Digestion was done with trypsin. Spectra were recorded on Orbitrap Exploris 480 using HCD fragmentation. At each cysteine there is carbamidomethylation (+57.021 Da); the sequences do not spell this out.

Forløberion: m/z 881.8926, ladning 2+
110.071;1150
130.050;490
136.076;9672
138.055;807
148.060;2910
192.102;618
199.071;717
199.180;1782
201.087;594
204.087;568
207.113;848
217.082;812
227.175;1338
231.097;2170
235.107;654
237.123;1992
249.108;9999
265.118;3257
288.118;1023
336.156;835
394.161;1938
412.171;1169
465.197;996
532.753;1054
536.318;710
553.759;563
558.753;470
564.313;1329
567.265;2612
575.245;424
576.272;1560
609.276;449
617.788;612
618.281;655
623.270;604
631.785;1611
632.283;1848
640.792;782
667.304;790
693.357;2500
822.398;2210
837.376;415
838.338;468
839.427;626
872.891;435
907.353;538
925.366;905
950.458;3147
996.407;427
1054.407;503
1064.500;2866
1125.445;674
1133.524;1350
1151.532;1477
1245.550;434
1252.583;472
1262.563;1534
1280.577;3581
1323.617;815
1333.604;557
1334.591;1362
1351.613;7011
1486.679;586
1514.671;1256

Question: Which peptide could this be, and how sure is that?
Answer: {"LLEAHEEQNSEAYTE": "99%"}

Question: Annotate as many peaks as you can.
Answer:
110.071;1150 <imm H>
130.050;490 <y1-H2O>
136.076;9672 <imm Y>
138.055;807 <unassigned>
148.060;2910 <y1>
192.102;618 <unassigned>
199.071;717 <internal SE-H2O>
199.180;1782 <a2>
201.087;594 <internal EA>
204.087;568 <unassigned>
207.113;848 <internal AY-CO>
217.082;812 <internal SE>
227.175;1338 <b2>
231.097;2170 <y2-H2O>
235.107;654 <internal AY>
237.123;1992 <internal YT-CO>
249.108;9999 <y2>
265.118;3257 <internal YT>
288.118;1023 <internal SEA>
336.156;835 <internal AYT>
394.161;1938 <y3-H2O>
412.171;1169 <y3>
465.197;996 <y4-H2O>
532.753;1054 <b9²⁺>
536.318;710 <a5>
553.759;563 <unassigned>
558.753;470 <unassigned>
564.313;1329 <b5>
567.265;2612 <b10-H2O²⁺>
575.245;424 <unassigned>
576.272;1560 <b10²⁺>
609.276;449 <unassigned>
617.788;612 <unassigned>
618.281;655 <unassigned>
623.270;604 <unassigned>
631.785;1611 <b11-H2O²⁺>
632.283;1848 <b11-NH3²⁺>
640.792;782 <b11²⁺>
667.304;790 <b12-H2O²⁺>
693.357;2500 <b6>
822.398;2210 <b7>
837.376;415 <unassigned>
838.338;468 <unassigned>
839.427;626 <unassigned>
872.891;435 <precursor-H2O²⁺>
907.353;538 <unassigned>
925.366;905 <unassigned>
950.458;3147 <b8>
996.407;427 <unassigned>
1054.407;503 <unassigned>
1064.500;2866 <b9>
1125.445;674 <unassigned>
1133.524;1350 <b10-H2O>
1151.532;1477 <b10>
1245.550;434 <unassigned>
1252.583;472 <a11>
1262.563;1534 <b11-H2O>
1280.577;3581 <b11>
1323.617;815 <a12>
1333.604;557 <b12-H2O>
1334.591;1362 <b12-NH3>
1351.613;7011 <b12>
1486.679;586 <a13>
1514.671;1256 <b13>